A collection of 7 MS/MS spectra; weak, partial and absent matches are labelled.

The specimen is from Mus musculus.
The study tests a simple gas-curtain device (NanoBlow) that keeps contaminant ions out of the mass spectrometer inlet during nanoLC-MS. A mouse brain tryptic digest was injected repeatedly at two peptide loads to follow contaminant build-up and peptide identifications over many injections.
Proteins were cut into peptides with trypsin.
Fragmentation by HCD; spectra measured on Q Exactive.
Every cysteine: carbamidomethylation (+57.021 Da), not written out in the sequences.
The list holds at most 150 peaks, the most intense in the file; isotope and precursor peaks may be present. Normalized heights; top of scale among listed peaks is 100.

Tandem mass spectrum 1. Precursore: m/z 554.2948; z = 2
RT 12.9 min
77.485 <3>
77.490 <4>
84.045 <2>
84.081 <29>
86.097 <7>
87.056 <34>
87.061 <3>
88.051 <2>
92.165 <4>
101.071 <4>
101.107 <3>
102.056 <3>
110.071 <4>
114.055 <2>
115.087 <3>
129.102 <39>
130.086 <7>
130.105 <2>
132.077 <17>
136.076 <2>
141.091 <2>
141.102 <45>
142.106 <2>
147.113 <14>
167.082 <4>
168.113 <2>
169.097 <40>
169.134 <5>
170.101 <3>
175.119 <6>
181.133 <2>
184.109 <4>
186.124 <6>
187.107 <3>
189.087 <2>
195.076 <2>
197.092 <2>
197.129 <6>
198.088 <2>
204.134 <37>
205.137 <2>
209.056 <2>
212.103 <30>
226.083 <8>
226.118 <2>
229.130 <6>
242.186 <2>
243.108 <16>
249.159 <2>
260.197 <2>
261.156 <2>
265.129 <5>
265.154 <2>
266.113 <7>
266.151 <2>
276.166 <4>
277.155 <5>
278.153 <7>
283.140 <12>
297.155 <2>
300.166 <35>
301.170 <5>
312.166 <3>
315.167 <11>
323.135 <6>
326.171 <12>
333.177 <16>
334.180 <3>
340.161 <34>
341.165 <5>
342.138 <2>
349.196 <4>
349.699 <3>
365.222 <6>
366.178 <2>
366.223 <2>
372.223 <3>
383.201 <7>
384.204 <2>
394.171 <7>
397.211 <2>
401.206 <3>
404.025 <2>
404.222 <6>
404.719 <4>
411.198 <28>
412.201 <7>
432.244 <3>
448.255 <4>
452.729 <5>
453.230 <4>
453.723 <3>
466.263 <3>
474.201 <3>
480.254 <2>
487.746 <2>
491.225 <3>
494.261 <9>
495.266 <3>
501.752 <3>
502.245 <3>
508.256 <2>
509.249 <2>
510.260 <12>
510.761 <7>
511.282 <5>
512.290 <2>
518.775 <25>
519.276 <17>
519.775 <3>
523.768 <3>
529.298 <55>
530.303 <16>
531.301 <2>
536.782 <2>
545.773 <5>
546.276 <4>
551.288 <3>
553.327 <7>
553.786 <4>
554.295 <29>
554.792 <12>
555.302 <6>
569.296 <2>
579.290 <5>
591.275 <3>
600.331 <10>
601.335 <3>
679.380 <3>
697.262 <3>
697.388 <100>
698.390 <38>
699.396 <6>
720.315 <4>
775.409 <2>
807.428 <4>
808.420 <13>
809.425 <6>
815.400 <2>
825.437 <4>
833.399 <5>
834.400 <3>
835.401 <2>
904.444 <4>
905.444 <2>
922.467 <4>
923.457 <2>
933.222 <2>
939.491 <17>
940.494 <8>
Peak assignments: 147.11 y(1) +K; 204.13 y(2) +G; 333.18 y(3) +E; 432.24 y(4) +V; 529.30 y(5) +P; 265.15 y(5)^2; 600.33 y(6) +A; 697.39 y(7) +P; 349.20 y(7)^2; 939.49 y(9) +NQ; 518.78 y(10)^2 +P; 169.10 b(2) +AP; 283.14 b(3) +N; 411.20 b(4) +Q; 508.26 b(5) +P; 579.29 b(6) +A; 775.41 b(8) +PV; 904.44 b(9) +E; 129.10 y(1)-18; 130.09 y(1)-17; 186.12 y(2)-18; 187.11 y(2)-17; 315.17 y(3)-18; 511.28 y(5)-18; 679.38 y(7)-18; 807.43 y(8)-18; 808.42 y(8)-17; 404.22 y(8)-18^2; 922.47 y(9)-17; 510.26 y(10)-17^2; 265.13 b(3)-18; 266.11 b(3)-17; 394.17 b(4)-17; 491.23 b(5)-17; 141.10 a(2); 383.20 a(4); 480.25 a(5); 554.30 precursor^2; 169.13 internal-PV-28; 184.11 internal-PN-28; 197.13 internal-PV; 212.10 internal-PN; 226.12 internal-QP; 243.11 internal-NQ; 266.15 internal-PAP; 297.16 internal-QPA; 326.17 internal-PVE; 340.16 internal-PNQ; 397.21 internal-APVE; 494.26 internal-PAPVE; 84.05 Imm-E-18; 84.08 Imm-K-17; 87.06 Imm-N; 101.07 Imm-Q; 101.11 Imm-K; 102.06 Imm-E; 130.11 y(1)-18 M+1; 142.11 a(2) M+1; 170.10 b(2) M+1; 205.14 y(2) M+1; 334.18 y(3) M+1; 341.17 internal-PNQ M+1; 349.70 y(7)^2 M+1; 384.20 a(4) M+1; 412.20 b(4) M+1; 495.27 internal-PAPVE M+1; 510.76 y(10)-17^2 M+1; 512.29 y(5)-18 M+1; 519.28 y(10)^2 M+1; 519.78 y(10)^2 M+2; 530.30 y(5) M+1; 531.30 y(5) M+2; 554.79 precursor^2 M+1; 601.34 y(6) M+1; 698.39 y(7) M+1; 699.40 y(7) M+2; 809.43 y(8)-17 M+1; 905.44 b(9) M+1; 940.49 y(9) M+1
Rank 1: APNQPAPVEGK, very strong
PTMs: none; Molecular formula: C48H78N14O16; Calculated monoisotopic mass: 1106.5720 Da; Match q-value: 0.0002; Residues whose order the peaks leave open: none

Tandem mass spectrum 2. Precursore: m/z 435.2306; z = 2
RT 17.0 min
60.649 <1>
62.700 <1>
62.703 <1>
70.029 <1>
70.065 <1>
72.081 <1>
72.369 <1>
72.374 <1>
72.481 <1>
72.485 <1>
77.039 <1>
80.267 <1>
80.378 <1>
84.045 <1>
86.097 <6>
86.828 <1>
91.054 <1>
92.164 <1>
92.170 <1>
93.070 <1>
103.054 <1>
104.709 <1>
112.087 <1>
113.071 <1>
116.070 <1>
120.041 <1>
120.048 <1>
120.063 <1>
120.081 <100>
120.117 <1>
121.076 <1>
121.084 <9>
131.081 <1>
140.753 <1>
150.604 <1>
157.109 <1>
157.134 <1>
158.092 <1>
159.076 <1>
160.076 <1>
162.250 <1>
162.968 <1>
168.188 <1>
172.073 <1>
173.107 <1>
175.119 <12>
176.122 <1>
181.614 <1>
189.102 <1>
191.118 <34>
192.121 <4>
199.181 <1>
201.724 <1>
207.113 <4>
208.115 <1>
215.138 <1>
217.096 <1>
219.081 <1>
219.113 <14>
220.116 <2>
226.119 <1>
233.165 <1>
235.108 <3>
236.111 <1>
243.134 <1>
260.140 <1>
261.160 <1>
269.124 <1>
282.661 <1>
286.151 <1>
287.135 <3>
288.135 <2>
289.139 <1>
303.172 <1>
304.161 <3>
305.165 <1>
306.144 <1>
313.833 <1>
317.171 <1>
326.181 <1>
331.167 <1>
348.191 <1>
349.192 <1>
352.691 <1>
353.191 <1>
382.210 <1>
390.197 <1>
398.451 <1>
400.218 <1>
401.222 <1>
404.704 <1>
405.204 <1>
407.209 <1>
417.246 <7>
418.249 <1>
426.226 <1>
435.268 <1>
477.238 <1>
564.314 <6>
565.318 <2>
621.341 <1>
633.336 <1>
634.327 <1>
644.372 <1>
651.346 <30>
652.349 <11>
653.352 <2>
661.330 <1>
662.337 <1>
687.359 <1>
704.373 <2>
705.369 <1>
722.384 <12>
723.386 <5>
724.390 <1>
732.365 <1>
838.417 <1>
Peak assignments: 175.12 y(1) +R; 304.16 y(2) +E; 417.25 y(3) +I; 564.31 y(4) +F; 282.66 y(4)^2; 651.35 y(5) +S; 326.18 y(5)^2; 722.38 y(6) +A; 219.11 b(2) +FA; 306.14 b(3) +S; 157.11 y(1)-18; 158.09 y(1)-17; 286.15 y(2)-18; 287.14 y(2)-17; 400.22 y(3)-17; 633.34 y(5)-18; 317.17 y(5)-18^2; 704.37 y(6)-18; 352.69 y(6)-18^2; 288.14 b(3)-18; 191.12 a(2); 426.23 precursor-18^2; 131.08 internal-AS-28; 159.08 internal-AS; 207.11 internal-SF-28; 215.14 internal-IE-28; 217.10 internal-SF-18; 233.17 internal-FI-28; 235.11 internal-SF; 243.13 internal-IE; 261.16 internal-FI; 348.19 internal-SFI; 477.24 internal-SFIE; 84.05 Imm-E-18; 86.10 Imm-L/I; 112.09 Imm-R-17; 120.08 Imm-F; 121.08 Imm-F M+1; 176.12 y(1) M+1; 192.12 a(2) M+1; 208.12 internal-SF-28 M+1; 220.12 b(2) M+1; 236.11 internal-SF M+1; 289.14 b(3)-18 M+1; 305.17 y(2) M+1; 349.19 internal-SFI M+1; 353.19 y(6)-18^2 M+1; 401.22 y(3)-17 M+1; 418.25 y(3) M+1; 565.32 y(4) M+1; 652.35 y(5) M+1; 653.35 y(5) M+2; 723.39 y(6) M+1; 724.39 y(6) M+2
Rank 1: FASFIER, very strong
PTMs: none; Molecular formula: C41H60N10O11; Calculated monoisotopic mass: 868.4443 Da; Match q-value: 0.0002; Residues whose order the peaks leave open: none

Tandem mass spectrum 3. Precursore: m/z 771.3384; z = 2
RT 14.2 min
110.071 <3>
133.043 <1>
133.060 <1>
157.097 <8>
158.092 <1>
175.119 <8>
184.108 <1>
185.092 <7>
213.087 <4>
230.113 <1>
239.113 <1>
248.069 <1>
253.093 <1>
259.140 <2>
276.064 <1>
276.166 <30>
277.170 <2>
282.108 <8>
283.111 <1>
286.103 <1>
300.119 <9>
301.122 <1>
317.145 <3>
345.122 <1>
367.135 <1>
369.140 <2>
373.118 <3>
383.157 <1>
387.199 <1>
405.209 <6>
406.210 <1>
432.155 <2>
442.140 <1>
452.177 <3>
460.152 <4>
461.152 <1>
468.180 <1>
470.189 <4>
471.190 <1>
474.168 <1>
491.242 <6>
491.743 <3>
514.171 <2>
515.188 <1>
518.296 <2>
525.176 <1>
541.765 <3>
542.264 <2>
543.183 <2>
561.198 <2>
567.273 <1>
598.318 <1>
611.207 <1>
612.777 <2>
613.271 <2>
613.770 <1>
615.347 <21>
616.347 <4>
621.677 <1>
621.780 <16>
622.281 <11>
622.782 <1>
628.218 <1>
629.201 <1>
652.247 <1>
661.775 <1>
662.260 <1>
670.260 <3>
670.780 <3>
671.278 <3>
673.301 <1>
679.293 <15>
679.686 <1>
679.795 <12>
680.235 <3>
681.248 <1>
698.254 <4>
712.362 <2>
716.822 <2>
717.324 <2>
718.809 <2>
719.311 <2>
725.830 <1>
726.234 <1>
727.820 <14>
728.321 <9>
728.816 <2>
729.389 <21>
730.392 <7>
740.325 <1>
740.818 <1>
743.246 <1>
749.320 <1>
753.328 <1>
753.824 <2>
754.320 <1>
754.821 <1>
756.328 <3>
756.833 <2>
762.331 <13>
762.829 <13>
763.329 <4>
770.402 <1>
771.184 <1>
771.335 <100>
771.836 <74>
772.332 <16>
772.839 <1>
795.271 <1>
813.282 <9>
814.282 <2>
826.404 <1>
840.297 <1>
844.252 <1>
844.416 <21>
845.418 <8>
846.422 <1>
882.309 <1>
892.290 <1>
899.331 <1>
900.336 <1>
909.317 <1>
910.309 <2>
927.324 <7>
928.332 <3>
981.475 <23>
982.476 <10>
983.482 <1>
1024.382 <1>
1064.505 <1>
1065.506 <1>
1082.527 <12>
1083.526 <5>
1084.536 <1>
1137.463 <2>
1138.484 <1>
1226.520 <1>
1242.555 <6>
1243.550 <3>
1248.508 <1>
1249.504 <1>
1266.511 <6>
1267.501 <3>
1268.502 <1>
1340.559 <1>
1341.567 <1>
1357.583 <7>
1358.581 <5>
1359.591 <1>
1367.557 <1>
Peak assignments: 175.12 y(1) +R; 276.17 y(2) +T; 405.21 y(3) +E; 518.30 y(4) +L; 615.35 y(5) +P; 729.39 y(6) +N; 844.42 y(7) +D; 981.48 y(8) +H; 491.24 y(8)^2; 1082.53 y(9) +T; 541.77 y(9)^2; 1242.56 y(10) +C; 621.78 y(10)^2; 1357.58 y(11) +D; 679.29 y(11)^2; 727.82 y(12)^2 +P; 185.09 b(2) +SP; 300.12 b(3) +D; 460.15 b(4) +C; 561.20 b(5) +T; 698.25 b(6) +H; 813.28 b(7) +D; 927.32 b(8) +N; 1024.38 b(9) +P; 1137.46 b(10) +L; 1266.51 b(11) +E; 1367.56 b(12) +T; 158.09 y(1)-17; 259.14 y(2)-17; 387.20 y(3)-18; 598.32 y(5)-17; 712.36 y(6)-17; 826.40 y(7)-18; 1064.51 y(9)-18; 612.78 y(10)-18^2; 613.27 y(10)-17^2; 1340.56 y(11)-17; 670.78 y(11)-17^2; 718.81 y(12)-18^2; 719.31 y(12)-17^2; 282.11 b(3)-18; 442.14 b(4)-18; 543.18 b(5)-18; 795.27 b(7)-18; 909.32 b(8)-18; 157.10 a(2); 432.16 a(4); 670.26 a(6); 899.33 a(8); 762.33 precursor-18^2; 762.83 precursor-17^2; 771.34 precursor^2; 213.09 internal-PD; 239.11 internal-TH; 248.07 internal-DC-28; 253.09 internal-HD; 276.06 internal-DC; 367.14 internal-HDN; 373.12 internal-PDC; 468.18 internal-THDN; 474.17 internal-PDCT; 514.17 internal-DCTH; 110.07 Imm-H; 133.04 Imm-C(cam); 277.17 y(2) M+1; 283.11 b(3)-18 M+1; 301.12 b(3) M+1; 406.21 y(3) M+1; 461.15 b(4) M+1; 491.74 y(8)^2 M+1; 542.26 y(9)^2 M+1; 613.77 y(10)-17^2 M+1; 616.35 y(5) M+1; 622.28 y(10)^2 M+1; 622.78 y(10)^2 M+2; 671.28 y(11)-17^2 M+1; 679.80 y(11)^2 M+1; 728.32 y(12)^2 M+1; 728.82 y(12)^2 M+2; 730.39 y(6) M+1; 763.33 precursor-17^2 M+1; 771.84 precursor^2 M+1; 772.33 precursor^2 M+2; 772.84 precursor^2 M+3; 814.28 b(7) M+1; 845.42 y(7) M+1; 846.42 y(7) M+2; 900.34 a(8) M+1; 928.33 b(8) M+1; 982.48 y(8) M+1; 983.48 y(8) M+2; 1065.51 y(9)-18 M+1; 1083.53 y(9) M+1; 1084.54 y(9) M+2; 1243.55 y(10) M+1; 1341.57 y(11)-17 M+1; 1358.58 y(11) M+1; 1359.59 y(11) M+2
Rank 1: SPDCTHDNPLETR, very strong
PTMs: only the fixed ones; Molecular formula: C61H96N20O25S; Calculated monoisotopic mass: 1540.6576 Da; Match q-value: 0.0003; Residues whose order the peaks leave open: none

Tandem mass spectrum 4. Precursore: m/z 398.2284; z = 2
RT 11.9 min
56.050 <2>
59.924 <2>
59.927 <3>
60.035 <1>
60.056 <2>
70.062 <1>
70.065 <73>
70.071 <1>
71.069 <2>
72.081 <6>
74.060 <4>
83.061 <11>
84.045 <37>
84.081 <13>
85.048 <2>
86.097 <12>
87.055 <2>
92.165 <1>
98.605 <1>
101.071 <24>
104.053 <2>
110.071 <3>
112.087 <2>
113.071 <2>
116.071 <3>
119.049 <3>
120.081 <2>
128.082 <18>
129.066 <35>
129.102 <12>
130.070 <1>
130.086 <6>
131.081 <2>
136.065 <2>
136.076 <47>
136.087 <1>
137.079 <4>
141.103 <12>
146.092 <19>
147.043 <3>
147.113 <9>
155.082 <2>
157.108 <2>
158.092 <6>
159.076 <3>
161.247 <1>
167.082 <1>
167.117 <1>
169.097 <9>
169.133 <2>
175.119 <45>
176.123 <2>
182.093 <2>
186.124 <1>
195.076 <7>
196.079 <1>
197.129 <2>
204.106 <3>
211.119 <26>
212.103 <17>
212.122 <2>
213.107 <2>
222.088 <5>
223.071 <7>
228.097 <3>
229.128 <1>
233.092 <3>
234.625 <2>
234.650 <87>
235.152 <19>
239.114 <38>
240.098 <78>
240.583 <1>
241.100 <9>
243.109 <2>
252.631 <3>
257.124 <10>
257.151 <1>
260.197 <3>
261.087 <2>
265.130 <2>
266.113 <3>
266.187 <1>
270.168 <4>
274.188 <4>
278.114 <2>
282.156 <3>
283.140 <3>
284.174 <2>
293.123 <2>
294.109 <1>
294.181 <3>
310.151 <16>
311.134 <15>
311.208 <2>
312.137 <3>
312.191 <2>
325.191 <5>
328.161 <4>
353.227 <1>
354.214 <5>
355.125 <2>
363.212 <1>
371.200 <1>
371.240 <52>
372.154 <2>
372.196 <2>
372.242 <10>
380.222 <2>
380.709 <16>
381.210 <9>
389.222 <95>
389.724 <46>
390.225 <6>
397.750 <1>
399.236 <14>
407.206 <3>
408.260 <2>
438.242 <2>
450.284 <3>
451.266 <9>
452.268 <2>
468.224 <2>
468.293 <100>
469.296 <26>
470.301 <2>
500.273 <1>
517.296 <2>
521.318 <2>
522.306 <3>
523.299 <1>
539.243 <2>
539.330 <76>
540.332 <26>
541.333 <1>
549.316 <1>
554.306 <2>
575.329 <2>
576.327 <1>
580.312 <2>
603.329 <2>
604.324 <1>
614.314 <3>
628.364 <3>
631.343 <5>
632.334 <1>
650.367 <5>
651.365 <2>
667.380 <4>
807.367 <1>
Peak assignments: 175.12 y(1) +R; 274.19 y(2) +V; 371.24 y(3) +P; 468.29 y(4) +P; 234.65 y(4)^2; 539.33 y(5) +A; 270.17 y(5)^2; 257.12 b(2) +QQ; 328.16 b(3) +A; 157.11 y(1)-18; 158.09 y(1)-17; 353.23 y(3)-18; 354.21 y(3)-17; 450.28 y(4)-18; 451.27 y(4)-17; 522.31 y(5)-17; 650.37 y(6)-17; 239.11 b(2)-18; 240.10 b(2)-17; 310.15 b(3)-18; 311.13 b(3)-17; 407.21 b(4)-18; 603.33 b(6)-18; 101.07 a(1); 229.13 a(2); 389.22 precursor-18^2; 141.10 internal-AP-28; 169.10 internal-AP; 169.13 internal-PV-28; 197.13 internal-PV; 294.18 internal-PPV; 70.07 Imm-P; 72.08 Imm-V; 84.05 Imm-Q-17; 112.09 Imm-R-17; 71.07 Imm-P M+1; 85.05 Imm-Q-17 M+1; 176.12 y(1) M+1; 235.15 y(4)^2 M+1; 241.10 b(2)-17 M+1; 312.14 b(3)-17 M+1; 372.24 y(3) M+1; 389.72 precursor-18^2 M+1; 390.23 precursor-18^2 M+2; 452.27 y(4)-17 M+1; 469.30 y(4) M+1; 470.30 y(4) M+2; 540.33 y(5) M+1; 541.33 y(5) M+2; 651.37 y(6)-17 M+1
Rank 1: QQAPPVR, very strong
PTMs: none; Molecular formula: C34H58N12O10; Calculated monoisotopic mass: 794.4399 Da; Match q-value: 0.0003; Residues whose order the peaks leave open: none

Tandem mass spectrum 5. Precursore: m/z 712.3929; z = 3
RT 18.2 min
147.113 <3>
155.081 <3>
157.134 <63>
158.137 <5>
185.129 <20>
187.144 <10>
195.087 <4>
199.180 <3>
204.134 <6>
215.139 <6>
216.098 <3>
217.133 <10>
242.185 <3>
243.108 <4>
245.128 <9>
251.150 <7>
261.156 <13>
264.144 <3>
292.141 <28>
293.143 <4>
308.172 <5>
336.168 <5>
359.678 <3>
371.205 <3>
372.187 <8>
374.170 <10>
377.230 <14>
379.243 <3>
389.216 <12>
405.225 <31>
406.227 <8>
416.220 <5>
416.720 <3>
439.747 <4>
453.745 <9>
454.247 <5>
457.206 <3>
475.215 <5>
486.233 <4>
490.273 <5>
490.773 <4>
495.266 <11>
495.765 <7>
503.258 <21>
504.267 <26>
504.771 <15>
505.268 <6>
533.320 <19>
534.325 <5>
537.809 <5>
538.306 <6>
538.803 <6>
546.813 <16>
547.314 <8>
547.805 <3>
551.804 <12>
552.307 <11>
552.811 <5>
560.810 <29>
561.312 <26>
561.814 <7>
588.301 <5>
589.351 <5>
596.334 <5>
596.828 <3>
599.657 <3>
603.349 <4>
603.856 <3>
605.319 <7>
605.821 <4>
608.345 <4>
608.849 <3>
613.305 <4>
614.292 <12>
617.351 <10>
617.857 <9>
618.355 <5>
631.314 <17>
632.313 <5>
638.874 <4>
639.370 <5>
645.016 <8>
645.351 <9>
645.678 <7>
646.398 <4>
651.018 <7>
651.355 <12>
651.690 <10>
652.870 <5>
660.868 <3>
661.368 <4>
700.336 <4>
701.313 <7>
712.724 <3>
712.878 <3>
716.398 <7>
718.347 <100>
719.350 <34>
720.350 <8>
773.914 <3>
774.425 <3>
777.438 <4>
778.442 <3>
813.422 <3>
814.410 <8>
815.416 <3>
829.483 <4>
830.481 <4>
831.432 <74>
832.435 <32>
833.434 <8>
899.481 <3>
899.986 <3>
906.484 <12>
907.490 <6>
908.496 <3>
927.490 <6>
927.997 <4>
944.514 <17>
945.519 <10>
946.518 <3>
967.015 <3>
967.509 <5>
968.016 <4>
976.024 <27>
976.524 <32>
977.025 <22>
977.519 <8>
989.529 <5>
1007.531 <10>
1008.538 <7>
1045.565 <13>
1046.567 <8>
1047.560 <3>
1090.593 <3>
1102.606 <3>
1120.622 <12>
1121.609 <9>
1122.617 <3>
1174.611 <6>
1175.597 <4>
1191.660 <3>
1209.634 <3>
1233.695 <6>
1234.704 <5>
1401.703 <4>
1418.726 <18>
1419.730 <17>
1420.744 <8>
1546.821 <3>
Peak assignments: 147.11 y(1) +K; 204.13 y(2) +G; 261.16 y(3) +G; 389.22 y(4) +Q; 503.26 y(5) +N; 631.31 y(6) +Q; 718.35 y(7) +S; 359.68 y(7)^2; 831.43 y(8) +L; 416.22 y(8)^2; 944.51 y(9) +L; 1045.57 y(10) +T; 1174.61 y(11) +E; 1418.73 y(13) +PF; 1546.82 y(14) +K; 773.91 y(14)^2; 927.49 y(17)^2 +GHL; 976.02 y(18)^2 +P; 651.02 y(18)^3; 185.13 b(2) +AL; 589.35 b(6); 1090.59 b(10); 1191.66 b(11) +T; 596.33 b(11)^2; 652.87 b(12)^2 +L; 371.21 y(4)-18; 372.19 y(4)-17; 486.23 y(5)-17; 614.29 y(6)-17; 700.34 y(7)-18; 701.31 y(7)-17; 813.42 y(8)-18; 814.41 y(8)-17; 1401.70 y(13)-17; 967.02 y(18)-18^2; 967.51 y(18)-17^2; 157.13 a(2); 155.08 internal-PG; 187.14 internal-TL-28; 195.09 internal-GH; 215.14 internal-TL; 216.10 internal-SQ; 217.13 internal-PF-28; 242.19 internal-LK; 243.11 internal-QN; 245.13 internal-PF; 251.15 internal-HL; 292.14 internal-PGH; 308.17 internal-GHL; 374.17 internal-PFE; 379.24 internal-HLK; 405.23 internal-LPGH; 475.22 internal-PFET; 533.32 internal-PGHLK; 588.30 internal-PFETL; 158.14 a(2) M+1; 293.14 internal-PGH M+1; 406.23 internal-LPGH M+1; 416.72 y(8)^2 M+1; 534.33 internal-PGHLK M+1; 632.31 y(6) M+1; 651.36 y(18)^3 M+1; 651.69 y(18)^3 M+2; 719.35 y(7) M+1; 720.35 y(7) M+2; 815.42 y(8)-17 M+1; 832.44 y(8) M+1; 833.43 y(8) M+2; 928.00 y(17)^2 M+1; 945.52 y(9) M+1; 946.52 y(9) M+2; 968.02 y(18)-17^2 M+1; 976.52 y(18)^2 M+1; 977.03 y(18)^2 M+2; 977.52 y(18)^2 M+3; 1046.57 y(10) M+1; 1419.73 y(13) M+1; 1420.74 y(13) M+2
Rank 1: ALPGHLKPFETLLSQNQGGK, very strong
PTMs: none; Molecular formula: C96H155N27O28; Calculated monoisotopic mass: 2134.1535 Da; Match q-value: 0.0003; Residues whose order the peaks leave open: A1-L2, G4-L6, P8-F9

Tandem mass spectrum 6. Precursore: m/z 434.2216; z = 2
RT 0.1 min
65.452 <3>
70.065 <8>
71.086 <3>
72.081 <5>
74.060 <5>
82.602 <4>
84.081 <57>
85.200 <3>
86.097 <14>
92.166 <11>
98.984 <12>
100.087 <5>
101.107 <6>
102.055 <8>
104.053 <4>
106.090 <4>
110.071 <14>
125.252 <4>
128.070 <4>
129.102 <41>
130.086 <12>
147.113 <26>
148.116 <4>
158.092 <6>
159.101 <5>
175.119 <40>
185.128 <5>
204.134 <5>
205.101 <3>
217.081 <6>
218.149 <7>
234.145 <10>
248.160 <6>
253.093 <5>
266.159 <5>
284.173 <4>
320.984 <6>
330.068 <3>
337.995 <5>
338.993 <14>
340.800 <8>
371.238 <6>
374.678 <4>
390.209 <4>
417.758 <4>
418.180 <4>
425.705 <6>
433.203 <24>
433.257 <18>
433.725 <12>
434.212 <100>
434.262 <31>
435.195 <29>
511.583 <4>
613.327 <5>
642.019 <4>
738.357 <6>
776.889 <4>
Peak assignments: nothing assigned
Rank 1: no confident match

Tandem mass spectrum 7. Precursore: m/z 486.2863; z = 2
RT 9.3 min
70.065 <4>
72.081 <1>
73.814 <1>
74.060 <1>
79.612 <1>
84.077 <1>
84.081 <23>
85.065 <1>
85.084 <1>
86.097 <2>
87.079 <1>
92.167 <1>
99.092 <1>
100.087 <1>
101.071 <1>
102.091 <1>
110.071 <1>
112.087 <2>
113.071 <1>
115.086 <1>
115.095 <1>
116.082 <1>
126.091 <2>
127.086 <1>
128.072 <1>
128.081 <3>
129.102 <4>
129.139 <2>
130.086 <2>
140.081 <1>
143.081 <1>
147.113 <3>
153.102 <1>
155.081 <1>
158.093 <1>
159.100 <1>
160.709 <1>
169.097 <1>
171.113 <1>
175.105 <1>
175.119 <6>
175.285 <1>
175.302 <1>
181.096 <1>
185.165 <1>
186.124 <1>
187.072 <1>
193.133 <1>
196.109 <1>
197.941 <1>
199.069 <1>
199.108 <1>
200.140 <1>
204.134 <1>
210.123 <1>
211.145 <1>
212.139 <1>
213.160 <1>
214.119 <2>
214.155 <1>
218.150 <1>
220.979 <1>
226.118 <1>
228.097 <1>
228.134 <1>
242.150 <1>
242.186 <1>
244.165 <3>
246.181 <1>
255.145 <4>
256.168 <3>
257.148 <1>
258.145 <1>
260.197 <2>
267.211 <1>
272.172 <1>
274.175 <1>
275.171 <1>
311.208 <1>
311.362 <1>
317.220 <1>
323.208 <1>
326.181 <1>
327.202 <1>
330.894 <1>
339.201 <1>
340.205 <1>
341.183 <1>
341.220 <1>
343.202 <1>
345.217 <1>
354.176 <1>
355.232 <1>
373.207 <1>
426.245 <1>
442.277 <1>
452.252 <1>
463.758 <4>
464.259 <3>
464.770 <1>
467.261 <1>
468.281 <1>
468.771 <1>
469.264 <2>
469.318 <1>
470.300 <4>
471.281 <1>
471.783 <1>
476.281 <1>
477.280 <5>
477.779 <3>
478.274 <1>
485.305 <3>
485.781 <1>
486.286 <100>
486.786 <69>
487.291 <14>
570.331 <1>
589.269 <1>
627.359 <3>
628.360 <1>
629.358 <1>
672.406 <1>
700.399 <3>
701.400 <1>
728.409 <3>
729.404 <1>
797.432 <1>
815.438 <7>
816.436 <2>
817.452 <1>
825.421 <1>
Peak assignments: nothing assigned
Rank 1: unidentified